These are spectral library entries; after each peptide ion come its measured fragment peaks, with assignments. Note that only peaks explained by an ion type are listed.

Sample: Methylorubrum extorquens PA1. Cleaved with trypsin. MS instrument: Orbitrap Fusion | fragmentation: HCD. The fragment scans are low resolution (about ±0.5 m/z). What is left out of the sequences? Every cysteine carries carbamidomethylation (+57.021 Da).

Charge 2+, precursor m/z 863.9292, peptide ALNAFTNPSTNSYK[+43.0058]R
Peak: 157.1 / 17.1 "a2 or y1-H2O"
Peak: 175.2 / 24.5 "y1"
Peak: 185.2 / 17.3 "b2"
Peak: 299.2 / 68.4 "b3"
Peak: 346.3 / 12.0 "y2"
Peak: 370.2 / 59.9 "b4"
Peak: 489.3 / 12.3 "a5"
Peak: 509.2 / 11.9 "y3"
Peak: 517.3 / 14.1 "b5"
Peak: 710.4 / 17.6 "y5"
Peak: 715.4 / 13.3 "b7-NH3"
Peak: 772.1 / 14.8 "y13²⁺"
Peak: 811.7 / 30.4 "y6"
Peak: 978.5 / 16.1 "y8-NH3"
Peak: 995.6 / 100.0 "y8"
Peak: 1109.5 / 26.5 "y9"
Peak: 1210.7 / 53.4 "y10"
Peak: 1211.7 / 18.1 "y10 isotope"
Probability: 90%

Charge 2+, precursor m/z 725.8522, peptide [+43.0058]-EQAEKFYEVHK
Peak: 110.2 / 18.5 "H immonium"
Peak: 129.2 / 41.2 "y1-H2O"
Peak: 173.0 / 14.2 "b1"
Peak: 266.1 / 17.4 "y2-H2O"
Peak: 284.3 / 30.7 "y2"
Peak: 301.1 / 27.0 "b2"
Peak: 355.3 / 11.5 "b3-NH3"
Peak: 372.1 / 30.1 "b3"
Peak: 383.2 / 23.2 "y3"
Peak: 475.8 / 12.6 "y7²⁺"
Peak: 639.9 / 36.8 "y10²⁺"
Peak: 717.3 / 100.0 "parent-H2O²⁺"
Peak: 759.4 / 11.5 "b6-NH3"
Peak: 822.6 / 29.0 "y6"
Peak: 921.4 / 15.9 "b7-H2O"
Peak: 950.7 / 27.8 "y7"
Peak: 1068.5 / 13.0 "b8"
Peak: 1150.7 / 15.6 "y9"
Probability: 90%